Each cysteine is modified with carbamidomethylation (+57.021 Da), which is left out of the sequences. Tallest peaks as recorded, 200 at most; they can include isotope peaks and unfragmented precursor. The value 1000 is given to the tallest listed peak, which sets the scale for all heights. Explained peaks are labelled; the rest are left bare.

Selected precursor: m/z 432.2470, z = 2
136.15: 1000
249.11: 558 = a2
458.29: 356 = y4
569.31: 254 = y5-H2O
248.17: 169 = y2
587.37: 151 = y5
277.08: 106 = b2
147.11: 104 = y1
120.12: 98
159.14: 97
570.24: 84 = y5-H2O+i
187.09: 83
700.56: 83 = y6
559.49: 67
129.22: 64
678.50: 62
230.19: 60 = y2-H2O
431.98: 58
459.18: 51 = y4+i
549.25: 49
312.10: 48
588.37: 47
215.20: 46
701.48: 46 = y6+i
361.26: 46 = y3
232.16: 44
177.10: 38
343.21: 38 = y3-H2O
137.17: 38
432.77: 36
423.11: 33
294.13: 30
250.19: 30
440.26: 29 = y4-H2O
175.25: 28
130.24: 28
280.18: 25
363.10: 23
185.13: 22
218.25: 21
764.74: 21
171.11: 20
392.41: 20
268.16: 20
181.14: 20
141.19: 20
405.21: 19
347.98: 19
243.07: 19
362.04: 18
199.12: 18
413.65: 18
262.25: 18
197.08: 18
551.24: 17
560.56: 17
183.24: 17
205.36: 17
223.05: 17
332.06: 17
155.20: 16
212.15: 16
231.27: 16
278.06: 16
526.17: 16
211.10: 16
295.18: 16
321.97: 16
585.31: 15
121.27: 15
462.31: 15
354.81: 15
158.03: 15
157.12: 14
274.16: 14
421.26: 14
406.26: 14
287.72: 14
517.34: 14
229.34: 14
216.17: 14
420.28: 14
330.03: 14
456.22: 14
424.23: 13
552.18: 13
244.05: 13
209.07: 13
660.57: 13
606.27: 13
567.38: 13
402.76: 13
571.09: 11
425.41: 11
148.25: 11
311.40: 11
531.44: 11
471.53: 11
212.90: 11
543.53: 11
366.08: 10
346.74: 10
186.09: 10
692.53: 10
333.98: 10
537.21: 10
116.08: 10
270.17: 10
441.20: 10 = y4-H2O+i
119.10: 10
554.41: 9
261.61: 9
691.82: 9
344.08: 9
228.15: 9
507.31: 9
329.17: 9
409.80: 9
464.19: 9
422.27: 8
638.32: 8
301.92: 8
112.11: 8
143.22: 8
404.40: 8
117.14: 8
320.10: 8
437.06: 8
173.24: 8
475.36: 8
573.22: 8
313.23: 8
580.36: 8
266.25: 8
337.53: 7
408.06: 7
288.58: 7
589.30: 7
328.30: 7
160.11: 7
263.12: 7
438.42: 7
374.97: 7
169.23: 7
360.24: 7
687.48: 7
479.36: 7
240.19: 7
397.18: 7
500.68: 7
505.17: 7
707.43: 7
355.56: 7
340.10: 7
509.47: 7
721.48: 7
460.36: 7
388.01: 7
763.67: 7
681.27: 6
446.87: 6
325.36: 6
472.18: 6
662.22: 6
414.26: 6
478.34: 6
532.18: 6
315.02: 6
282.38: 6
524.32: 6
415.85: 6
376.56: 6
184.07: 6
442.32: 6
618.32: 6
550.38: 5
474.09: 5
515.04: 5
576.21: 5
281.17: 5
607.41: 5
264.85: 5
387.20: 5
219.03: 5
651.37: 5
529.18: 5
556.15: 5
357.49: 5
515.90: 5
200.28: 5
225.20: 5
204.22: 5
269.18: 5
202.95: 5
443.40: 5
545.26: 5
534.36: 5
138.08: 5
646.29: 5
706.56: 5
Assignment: YLEPLTK
Posterior probability: 99%
PTMs: none
Monoisotopic mass: 862.4800 Da
Share of listed intensity explained: 37%
Bond coverage: 6 of 6
Residues the ladder does not order: none

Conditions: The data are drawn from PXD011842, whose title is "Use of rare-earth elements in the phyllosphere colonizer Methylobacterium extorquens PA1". The sample originates from Methylorubrum extorquens PA1. Conditions of this sample: strain: PA1; material: bacterial cells; setting: in planta (Arabidopsis thaliana phyllosphere). Proteolysis: trypsin. Acquired on Orbitrap Fusion with HCD. Fragment m/z values are accurate only to about 0.5.